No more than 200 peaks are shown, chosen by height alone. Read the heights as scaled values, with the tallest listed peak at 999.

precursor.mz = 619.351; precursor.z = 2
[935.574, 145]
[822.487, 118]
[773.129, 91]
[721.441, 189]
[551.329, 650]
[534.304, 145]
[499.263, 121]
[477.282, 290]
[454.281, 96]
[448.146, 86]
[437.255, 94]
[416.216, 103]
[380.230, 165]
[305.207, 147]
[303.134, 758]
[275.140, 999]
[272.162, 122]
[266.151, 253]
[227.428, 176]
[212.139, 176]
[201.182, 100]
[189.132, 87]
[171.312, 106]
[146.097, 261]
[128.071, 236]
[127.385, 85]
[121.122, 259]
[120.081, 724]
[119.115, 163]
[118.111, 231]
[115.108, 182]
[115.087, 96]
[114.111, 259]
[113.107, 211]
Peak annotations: {"113.11": "reporter", "114.11": "reporter", "115.11": "reporter", "118.11": "reporter", "119.12": "reporter", "121.12": "reporter", "275.14": "a2", "303.13": "b2", "416.22": "b3", "822.49": "y4", "935.57": "y5"}
Putative peptide: (ac)-M(ox)LLEEIK(itraq8)
Match confidence: 0.80
Not ruled out: (ac)-M(ox)ILEEIK(itraq8), probability 0.05
The I/L forms fit the peaks equally well.
Observed mass: 1236.687 Da

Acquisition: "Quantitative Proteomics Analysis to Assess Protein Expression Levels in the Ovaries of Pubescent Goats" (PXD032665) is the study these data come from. The origin of the sample is Capra hircus. Recorded for this sample: strain: Anhui white goat; material: ovary; itraq mix: prepubertal and pubertal ovaries. The protease used was trypsin. MS used: Q Exactive HF.